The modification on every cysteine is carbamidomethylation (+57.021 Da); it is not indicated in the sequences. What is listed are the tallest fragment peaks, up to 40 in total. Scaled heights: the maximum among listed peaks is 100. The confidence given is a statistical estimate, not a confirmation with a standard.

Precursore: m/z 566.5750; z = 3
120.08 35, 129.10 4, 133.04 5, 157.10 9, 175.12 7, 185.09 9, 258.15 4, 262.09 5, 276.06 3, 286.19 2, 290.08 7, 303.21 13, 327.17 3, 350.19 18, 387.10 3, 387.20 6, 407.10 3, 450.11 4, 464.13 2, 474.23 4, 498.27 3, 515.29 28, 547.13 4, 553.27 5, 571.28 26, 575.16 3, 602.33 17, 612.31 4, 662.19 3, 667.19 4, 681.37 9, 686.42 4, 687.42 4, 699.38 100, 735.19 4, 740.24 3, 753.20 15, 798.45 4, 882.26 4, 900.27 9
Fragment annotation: {"120.08": "F immonium", "129.10": "y1-18", "133.04": "a1", "157.10": "PS-28 internal", "185.09": "PS internal", "258.15": "y4^2", "262.09": "a2", "276.06": "CD internal", "286.19": "y2-17", "290.08": "b2", "303.21": "y2", "350.19": "y6^2", "407.10": "CDM internal", "450.11": "b3", "464.13": "CDMG internal", "498.27": "y4-17", "515.29": "y4", "547.13": "b4-18", "553.27": "PSPDR internal", "602.33": "y5", "681.37": "y6-18", "699.38": "y6", "735.19": "b6-18", "753.20": "b6", "798.45": "y7", "882.26": "b7-18", "900.27": "b7"}
Proposed peptide: CECDMGFVPSPDRK
Reliability: confident
Other candidates: none close
Modifications: only the fixed ones; Molecular formula: C69H108N20O24S3; Calculated mass: 1696.7007 Da; Backbone bonds with an ion: 8 of 13; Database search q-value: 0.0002; Neutral mass: 1696.703 Da

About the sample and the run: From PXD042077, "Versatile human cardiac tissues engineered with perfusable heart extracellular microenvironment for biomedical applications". Source organism: Sus scrofa domesticus. Porcine hearts decellularized and processed to ECM hydrogel; bottom-up proteomics digestion; LC-MS/MS on Q Exactive HF. Conditions of this sample: material: decellularized heart extracellular matrix hydrogel. The sample was digested using trypsin. Acquired on Q Exactive HF with HCD.